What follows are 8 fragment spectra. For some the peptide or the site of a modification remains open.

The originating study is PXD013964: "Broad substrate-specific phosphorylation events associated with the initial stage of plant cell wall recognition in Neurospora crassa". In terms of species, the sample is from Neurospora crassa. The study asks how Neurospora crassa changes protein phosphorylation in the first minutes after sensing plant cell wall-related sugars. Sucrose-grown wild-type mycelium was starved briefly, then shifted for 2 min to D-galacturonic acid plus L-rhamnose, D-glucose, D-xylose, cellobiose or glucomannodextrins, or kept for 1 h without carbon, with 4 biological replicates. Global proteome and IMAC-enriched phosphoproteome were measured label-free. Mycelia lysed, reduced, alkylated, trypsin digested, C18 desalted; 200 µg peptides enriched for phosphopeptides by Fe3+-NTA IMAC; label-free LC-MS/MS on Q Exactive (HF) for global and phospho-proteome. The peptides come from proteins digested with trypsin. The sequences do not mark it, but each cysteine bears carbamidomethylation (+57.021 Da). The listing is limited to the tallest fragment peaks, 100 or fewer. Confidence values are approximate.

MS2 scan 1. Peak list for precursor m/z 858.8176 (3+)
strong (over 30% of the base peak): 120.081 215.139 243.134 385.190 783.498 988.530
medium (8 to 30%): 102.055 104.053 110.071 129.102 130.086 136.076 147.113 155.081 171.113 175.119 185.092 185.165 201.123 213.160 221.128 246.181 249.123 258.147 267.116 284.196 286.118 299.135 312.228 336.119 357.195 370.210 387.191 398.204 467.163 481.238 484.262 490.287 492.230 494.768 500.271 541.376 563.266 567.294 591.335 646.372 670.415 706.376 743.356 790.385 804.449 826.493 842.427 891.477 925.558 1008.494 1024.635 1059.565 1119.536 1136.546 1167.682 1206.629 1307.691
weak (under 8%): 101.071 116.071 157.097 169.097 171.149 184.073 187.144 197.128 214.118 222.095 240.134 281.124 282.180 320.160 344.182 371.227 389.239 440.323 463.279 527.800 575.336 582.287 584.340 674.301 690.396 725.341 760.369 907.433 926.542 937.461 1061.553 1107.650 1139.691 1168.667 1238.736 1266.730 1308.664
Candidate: unassigned

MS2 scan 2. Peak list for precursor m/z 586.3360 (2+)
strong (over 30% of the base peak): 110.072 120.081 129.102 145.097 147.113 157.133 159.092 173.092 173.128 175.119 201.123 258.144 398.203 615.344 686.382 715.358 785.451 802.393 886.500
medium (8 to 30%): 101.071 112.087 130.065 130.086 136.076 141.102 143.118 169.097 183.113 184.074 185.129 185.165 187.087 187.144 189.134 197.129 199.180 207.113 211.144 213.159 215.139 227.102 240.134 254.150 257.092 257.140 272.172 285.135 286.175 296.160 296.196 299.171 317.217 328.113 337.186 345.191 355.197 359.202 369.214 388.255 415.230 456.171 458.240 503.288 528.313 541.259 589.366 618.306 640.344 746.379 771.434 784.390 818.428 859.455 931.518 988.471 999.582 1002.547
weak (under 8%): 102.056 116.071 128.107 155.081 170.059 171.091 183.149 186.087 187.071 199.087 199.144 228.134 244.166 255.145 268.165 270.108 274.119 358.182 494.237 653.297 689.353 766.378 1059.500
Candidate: unassigned

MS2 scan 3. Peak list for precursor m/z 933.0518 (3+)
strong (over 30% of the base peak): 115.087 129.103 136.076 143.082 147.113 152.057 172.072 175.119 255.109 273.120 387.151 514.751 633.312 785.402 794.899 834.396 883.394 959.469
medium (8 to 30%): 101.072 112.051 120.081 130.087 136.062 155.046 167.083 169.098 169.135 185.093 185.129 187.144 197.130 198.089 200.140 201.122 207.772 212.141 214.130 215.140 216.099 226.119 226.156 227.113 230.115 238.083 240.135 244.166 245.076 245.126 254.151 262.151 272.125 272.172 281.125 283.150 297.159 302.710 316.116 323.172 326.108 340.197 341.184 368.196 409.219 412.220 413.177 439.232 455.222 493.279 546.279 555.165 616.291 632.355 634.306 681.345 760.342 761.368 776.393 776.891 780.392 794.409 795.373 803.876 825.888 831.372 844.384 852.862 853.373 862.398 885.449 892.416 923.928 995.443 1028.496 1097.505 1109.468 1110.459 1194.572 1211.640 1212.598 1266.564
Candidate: no confident match

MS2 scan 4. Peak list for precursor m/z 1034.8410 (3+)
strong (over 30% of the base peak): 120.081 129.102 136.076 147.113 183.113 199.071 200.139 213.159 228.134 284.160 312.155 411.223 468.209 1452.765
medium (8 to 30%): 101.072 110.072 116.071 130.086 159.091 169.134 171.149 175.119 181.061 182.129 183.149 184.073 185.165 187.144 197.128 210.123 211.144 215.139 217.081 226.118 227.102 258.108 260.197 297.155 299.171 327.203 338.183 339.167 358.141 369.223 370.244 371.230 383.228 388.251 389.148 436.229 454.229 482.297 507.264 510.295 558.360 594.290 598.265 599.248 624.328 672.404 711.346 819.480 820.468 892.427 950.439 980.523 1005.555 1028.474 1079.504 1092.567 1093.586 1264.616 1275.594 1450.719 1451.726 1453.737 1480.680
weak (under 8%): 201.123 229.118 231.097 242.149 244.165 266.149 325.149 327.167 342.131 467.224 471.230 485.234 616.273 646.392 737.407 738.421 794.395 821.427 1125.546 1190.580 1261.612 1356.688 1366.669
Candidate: no reliable match

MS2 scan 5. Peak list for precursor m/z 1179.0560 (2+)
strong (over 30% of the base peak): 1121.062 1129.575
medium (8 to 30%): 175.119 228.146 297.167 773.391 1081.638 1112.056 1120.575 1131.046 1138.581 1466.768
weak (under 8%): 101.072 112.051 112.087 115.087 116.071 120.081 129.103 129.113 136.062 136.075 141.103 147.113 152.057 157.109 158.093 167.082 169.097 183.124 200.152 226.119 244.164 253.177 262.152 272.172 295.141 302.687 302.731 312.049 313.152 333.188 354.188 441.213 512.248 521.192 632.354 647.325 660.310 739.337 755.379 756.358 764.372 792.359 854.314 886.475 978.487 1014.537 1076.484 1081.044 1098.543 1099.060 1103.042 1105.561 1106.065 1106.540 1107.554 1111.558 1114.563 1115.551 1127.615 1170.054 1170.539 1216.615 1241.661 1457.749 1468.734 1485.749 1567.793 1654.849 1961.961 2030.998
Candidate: unidentified

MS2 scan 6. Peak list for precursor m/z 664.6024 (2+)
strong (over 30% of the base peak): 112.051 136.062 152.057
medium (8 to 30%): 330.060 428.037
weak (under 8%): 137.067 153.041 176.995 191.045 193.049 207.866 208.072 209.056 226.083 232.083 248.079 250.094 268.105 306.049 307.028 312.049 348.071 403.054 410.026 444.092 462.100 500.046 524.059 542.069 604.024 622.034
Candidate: no confident match

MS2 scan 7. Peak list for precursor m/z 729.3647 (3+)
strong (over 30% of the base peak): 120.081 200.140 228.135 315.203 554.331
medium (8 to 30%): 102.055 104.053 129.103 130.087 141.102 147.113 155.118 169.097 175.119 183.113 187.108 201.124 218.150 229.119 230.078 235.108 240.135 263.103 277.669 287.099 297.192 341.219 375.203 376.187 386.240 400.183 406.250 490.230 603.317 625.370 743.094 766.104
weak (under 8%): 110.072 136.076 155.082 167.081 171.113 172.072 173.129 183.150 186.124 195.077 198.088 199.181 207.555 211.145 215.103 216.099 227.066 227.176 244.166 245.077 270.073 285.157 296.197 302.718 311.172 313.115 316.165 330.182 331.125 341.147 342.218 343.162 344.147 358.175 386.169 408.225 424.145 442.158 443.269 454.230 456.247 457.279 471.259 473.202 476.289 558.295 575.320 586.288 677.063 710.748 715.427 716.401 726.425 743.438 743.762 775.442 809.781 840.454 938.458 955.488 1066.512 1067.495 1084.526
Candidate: NLFDLLGNDVEDNTAPAAPAK picked at isotope +1
Reliability: 90%
Formula: C95H149N25O34; Monoisotopic mass: 2184.0699 Da
Peaks accounted for: {"102.055": "immonium E", "120.081": "immonium F", "129.103": "y1-H2O", "130.087": "y1-NH3", "141.102": "internal AP-CO", "147.113": "y1", "169.097": "internal AP", "171.113": "internal LG", "172.072": "internal GN", "187.108": "internal DV-CO", "198.088": "internal NT-H2O", "199.181": "internal LL-CO", "200.140": "a2", "201.124": "y2-NH3", "215.103": "internal DV", "216.099": "internal NT", "218.150": "y2", "227.066": "internal ED-H2O", "227.176": "internal LL", "228.135": "b2", "229.119": "internal DL", "230.078": "internal ND", "235.108": "internal FD-CO", "240.135": "internal APA", "245.077": "internal ED", "263.103": "internal FD", "277.669": "y6^2", "285.157": "internal LGN", "287.099": "internal GND", "297.192": "y3-H2O", "311.172": "internal APAA", "313.115": "internal DNT-H2O", "315.203": "y3", "331.125": "internal DNT", "344.147": "internal DVE", "358.175": "b3-NH3", "375.203": "b3", "376.187": "internal LFD", "386.169": "internal GNDV", "386.240": "y4", "400.183": "internal LGND", "408.225": "internal PAAPA", "457.279": "y5", "473.202": "b4-NH3", "490.230": "b4", "554.331": "y6", "575.320": "a5", "586.288": "b5-NH3", "603.317": "b5", "625.370": "y7", "716.401": "b6", "840.454": "y9", "938.458": "y10-NH3", "955.488": "y10", "1066.512": "y11-H2O", "1067.495": "y11-NH3", "1084.526": "y11"}

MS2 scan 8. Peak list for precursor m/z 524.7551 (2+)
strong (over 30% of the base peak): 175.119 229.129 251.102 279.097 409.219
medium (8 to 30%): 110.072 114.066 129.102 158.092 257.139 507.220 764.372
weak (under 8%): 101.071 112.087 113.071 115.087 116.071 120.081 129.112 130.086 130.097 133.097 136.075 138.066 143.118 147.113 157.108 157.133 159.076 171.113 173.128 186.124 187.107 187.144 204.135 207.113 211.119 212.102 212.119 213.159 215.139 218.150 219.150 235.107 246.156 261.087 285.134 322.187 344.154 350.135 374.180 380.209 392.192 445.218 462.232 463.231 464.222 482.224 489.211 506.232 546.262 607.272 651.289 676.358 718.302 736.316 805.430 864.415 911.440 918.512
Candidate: HFLQTCSR
Reliability: 60%
Peaks accounted for: {"101.071": "immonium Q", "110.072": "immonium H", "112.087": "immonium R-NH3", "120.081": "immonium F", "129.112": "immonium R", "157.108": "y1-H2O", "158.092": "y1-NH3", "175.119": "y1", "257.139": "a2", "285.134": "b2", "374.180": "y6-NH3^2", "380.209": "b3-H2O", "651.289": "y5", "764.372": "y6", "911.440": "y7"}